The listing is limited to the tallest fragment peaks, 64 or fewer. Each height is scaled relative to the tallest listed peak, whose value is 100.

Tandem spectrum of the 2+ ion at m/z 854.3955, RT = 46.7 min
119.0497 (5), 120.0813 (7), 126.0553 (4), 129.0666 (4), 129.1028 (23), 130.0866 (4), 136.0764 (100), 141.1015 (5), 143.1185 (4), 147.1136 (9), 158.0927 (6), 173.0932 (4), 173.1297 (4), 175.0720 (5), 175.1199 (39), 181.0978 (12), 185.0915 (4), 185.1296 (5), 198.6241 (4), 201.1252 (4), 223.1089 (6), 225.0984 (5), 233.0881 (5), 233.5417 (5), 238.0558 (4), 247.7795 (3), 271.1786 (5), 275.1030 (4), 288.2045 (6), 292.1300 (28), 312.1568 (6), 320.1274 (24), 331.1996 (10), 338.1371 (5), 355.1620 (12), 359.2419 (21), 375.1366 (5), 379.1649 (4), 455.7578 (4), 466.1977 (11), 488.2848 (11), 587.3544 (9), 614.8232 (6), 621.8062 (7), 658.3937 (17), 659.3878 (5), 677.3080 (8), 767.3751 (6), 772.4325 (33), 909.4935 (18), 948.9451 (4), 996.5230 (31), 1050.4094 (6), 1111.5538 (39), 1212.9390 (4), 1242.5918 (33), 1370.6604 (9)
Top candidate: SSYQMDSHNAVEALR, 0.99
Monoisotopic mass: 1706.7682 Da
Explained intensity: 73%
Bond coverage: 13 of 14
Organism: Kuenenia stuttgartiensis
Order not shown by the fragments: none
Peak identities: 136.08 [imm. Y]; 175.12 [y1]; 1111.55 [y10]; 772.43 [y7]; 1242.59 [y11]; 996.52 [y9]; 292.13 [int YQ]; 320.13 [b3-18]; 359.24 [y3]; 909.49 [y8]; 658.39 [y6]; 488.28 [y4]; 466.20 [b4]; 587.35 [y5]; 1370.66 [y12]; 677.31 [y12-17^2+]; 621.81 [y11^2+]; 158.09 [y1-17]; 288.20 [y2]; 1050.41 [b9]; 338.14 [b3]; 375.14 [int QMD]; 271.18 [y2-17]; 225.10 [int SH]; 175.07 [b2]; 185.13 [int AL]; 379.16 [int SYQ]

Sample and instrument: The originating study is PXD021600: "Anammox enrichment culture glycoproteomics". The study covers Candidatus Kuenenia stuttgartensis and Candidatus Brocadia sapporoensis. Sample conditions: material: enrichment culture biomass. Proteins were digested with trypsin. Recorded with HCD fragmentation (instrument: Q Exactive).